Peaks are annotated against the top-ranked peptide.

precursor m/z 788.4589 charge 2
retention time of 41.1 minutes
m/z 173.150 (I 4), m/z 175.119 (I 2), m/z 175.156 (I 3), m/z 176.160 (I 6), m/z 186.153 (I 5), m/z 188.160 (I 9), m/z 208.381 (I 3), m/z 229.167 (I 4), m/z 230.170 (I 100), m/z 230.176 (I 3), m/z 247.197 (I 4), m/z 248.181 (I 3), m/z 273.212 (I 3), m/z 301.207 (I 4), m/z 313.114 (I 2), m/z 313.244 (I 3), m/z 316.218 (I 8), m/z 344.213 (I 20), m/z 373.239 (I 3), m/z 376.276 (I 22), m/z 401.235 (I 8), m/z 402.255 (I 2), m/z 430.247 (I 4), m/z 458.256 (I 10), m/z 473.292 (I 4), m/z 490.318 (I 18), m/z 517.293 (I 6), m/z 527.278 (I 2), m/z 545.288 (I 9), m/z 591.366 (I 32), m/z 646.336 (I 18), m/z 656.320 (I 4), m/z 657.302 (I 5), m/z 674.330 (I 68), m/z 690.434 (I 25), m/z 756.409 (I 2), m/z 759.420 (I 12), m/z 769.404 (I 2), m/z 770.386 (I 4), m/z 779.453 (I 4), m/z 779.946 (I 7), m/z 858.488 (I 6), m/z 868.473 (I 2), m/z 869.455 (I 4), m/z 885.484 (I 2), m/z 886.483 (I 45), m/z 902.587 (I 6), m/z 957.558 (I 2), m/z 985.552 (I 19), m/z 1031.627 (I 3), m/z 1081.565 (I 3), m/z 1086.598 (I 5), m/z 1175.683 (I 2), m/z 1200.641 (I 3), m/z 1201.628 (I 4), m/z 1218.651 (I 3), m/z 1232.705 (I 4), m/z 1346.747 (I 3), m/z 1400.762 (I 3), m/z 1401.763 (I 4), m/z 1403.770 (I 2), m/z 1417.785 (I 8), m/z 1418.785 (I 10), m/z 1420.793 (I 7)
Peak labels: 230.170 (whole tag); 316.218 (a1); 344.213 (b1); 373.239 (a2); 376.276 (y1); 401.235 (b2); 458.256 (b3); 473.292 (y2-NH3); 490.318 (y2); 517.293 (a4); 527.278 (b4-H2O); 545.288 (b4); 591.366 (y3); 646.336 (a5); 656.320 (b5-H2O); 657.302 (b5-NH3); 674.330 (b5); 690.434 (y4); 769.404 (b6-H2O); 770.386 (b6-NH3); 779.453 (prec-H2O(2+)); 779.946 (prec-NH3(2+)); 858.488 (a7); 868.473 (b7-H2O); 869.455 (b7-NH3); 886.483 (b7); 902.587 (y6); 957.558 (a8); 985.552 (b8); 1031.627 (y7); 1086.598 (b9); 1175.683 (y9); 1200.641 (b10); 1232.705 (y10)
Best match: (tmt)-NGGSEIVVTNK(tmt)
Estimated probability: 0.99
Runners-up: none
PTMs: a TMT 6/10/11-plex tag on the N-terminus and a TMT 6/10/11-plex tag on K11; Monoisotopic mass: 1574.9034 Da; Intensity explained: 79%; Cleavages seen: 9 of 10; Protein match: E3 ubiquitin-protein ligase NEDD4 (NEDD4, P46934); Position in protein: 1136-1146; Neutral mass: 1574.903 Da

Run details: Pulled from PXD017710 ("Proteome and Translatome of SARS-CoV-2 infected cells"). The sample is from Homo sapiens. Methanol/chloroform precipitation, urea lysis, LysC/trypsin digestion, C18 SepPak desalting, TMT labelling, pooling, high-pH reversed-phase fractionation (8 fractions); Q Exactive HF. The proteins underwent trypsin digestion. MS/MS on Q Exactive HF, fragmentation by HCD.